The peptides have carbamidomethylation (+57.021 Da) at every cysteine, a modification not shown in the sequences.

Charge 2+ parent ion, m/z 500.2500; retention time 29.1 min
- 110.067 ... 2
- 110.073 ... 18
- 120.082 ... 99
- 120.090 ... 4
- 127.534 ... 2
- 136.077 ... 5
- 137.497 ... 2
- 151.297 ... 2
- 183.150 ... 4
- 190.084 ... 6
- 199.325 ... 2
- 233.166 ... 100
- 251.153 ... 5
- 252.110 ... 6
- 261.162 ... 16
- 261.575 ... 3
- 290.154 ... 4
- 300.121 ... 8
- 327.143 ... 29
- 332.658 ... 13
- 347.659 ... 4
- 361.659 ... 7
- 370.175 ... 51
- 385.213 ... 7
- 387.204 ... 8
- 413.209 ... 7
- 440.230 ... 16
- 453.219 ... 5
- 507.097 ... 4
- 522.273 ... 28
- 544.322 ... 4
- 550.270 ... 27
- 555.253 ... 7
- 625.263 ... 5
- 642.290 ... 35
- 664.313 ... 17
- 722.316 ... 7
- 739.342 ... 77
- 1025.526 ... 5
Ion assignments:
190.084: y2 +NG
327.143: y3 +H
440.230: y4 +L
555.253: y5 +D
642.290: y6 +S
739.342: y7 +P
370.175: y7(2+)
261.162: b2 +FL
625.263: y6-17
722.316: y7-17
361.659: y7-17(2+)
233.166: a2
251.153: internal LH
252.110: internal HN
300.121: internal PSD
413.209: internal LPSD
550.270: internal PSDLH
664.313: internal PSDLHN
110.073: Imm-H
120.082: Imm-F
Best hit: FLPSDLHNG (99%)
Mods: none; Elemental formula: C45H66N12O14; Monoisotopic mass: 998.4821 Da; Mass error: +3.3 ppm; Intensity explained: 83%; Precursor neutral mass: 998.485 Da

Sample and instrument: The sample is from Homo sapiens. Fragmentation | HCD.